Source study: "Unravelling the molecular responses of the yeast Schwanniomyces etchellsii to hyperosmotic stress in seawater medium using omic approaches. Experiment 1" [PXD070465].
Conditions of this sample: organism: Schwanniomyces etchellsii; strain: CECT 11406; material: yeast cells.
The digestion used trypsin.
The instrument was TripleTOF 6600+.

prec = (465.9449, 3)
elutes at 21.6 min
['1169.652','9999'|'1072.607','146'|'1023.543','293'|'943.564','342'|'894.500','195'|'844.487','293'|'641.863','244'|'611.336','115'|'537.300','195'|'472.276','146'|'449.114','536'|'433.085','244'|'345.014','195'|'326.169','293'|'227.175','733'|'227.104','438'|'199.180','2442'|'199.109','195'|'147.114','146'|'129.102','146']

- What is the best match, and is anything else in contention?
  {"LIPEVIGREIEK": "99%"}

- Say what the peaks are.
  y1-H2O = 129.10; y1 = 147.11; internal-PE-CO = 199.11; a2 = 199.18; internal-PE = 227.10; b2 = 227.18; internal-PEV = 326.17; y8++ = 472.28; y11++ = 641.86; y7 = 844.49; y8 = 943.56; y9 = 1072.61; y10 = 1169.65

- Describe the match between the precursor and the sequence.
  The m/z should be 465.9450 in theory, so the error is -0.3 ppm.

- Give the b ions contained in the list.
  b2.